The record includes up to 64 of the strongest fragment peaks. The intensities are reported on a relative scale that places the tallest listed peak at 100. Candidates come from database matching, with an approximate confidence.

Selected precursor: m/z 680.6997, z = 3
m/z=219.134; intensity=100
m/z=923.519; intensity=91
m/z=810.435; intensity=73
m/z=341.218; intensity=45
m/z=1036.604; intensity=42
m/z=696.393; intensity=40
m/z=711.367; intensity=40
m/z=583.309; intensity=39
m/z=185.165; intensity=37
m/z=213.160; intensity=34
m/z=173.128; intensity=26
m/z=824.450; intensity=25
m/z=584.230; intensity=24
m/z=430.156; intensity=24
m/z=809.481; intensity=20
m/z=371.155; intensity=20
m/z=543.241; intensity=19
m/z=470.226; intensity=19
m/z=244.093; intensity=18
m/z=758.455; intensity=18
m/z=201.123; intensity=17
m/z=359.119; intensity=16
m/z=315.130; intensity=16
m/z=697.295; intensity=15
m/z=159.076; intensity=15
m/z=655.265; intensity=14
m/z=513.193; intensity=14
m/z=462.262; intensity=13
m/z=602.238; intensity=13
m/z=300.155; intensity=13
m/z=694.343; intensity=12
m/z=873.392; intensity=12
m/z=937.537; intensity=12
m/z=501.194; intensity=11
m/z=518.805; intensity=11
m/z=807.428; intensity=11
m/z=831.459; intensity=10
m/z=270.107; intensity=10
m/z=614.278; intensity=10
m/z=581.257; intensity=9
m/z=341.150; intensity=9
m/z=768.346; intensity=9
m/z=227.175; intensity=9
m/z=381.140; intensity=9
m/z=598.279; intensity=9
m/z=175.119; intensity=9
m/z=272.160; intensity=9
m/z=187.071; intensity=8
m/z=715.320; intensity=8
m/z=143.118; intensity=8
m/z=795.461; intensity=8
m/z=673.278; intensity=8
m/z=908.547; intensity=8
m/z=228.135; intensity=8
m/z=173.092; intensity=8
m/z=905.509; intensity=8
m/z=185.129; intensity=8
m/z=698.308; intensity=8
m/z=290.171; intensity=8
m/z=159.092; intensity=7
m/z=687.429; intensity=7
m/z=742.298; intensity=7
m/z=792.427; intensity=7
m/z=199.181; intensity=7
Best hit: LVQPASDVLILADQDATASL, good
PTMs: none; Theoretical neutral mass: 2039.0787 Da; Precursor mass error: -0.7 ppm; Intensity explained: 63%; Bond coverage: 8 of 19; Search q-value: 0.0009; Precursor neutral mass: 2039.077 Da; Residues the ladder does not order: L1-V2, P4-D7, L11-T17, S19-L20
Fragment assignments: {"219.134": "y(2) +SL", "290.171": "y(3) +A", "213.160": "b(2) +LV", "341.218": "b(3) +Q", "711.367": "b(7)", "810.435": "b(8) +V", "923.519": "b(9) +L", "1036.604": "b(10) +I", "201.123": "y(2)-H2O", "272.160": "y(3)-H2O", "873.392": "y(9)-H2O", "694.343": "b(7)-NH3", "792.427": "b(8)-H2O", "905.509": "b(9)-H2O", "185.165": "a(2)", "159.076": "internal AS", "173.092": "internal AT", "185.129": "internal LA", "187.071": "internal AD", "199.181": "internal LI-CO", "227.175": "internal LI", "228.135": "internal VQ", "244.093": "internal DQ", "300.155": "internal LAD", "315.130": "internal ADQ", "359.119": "internal DQD", "371.155": "internal PASD", "430.156": "internal ADQD", "470.226": "internal PASDV", "583.309": "internal PASDVL"}

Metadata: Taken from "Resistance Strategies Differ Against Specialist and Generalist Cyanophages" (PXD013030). The sample: organism: Synechococcus; treatment: cyanophage infection. Protease for the digest: trypsin. Spectra from Q Exactive, fragmentation method HCD.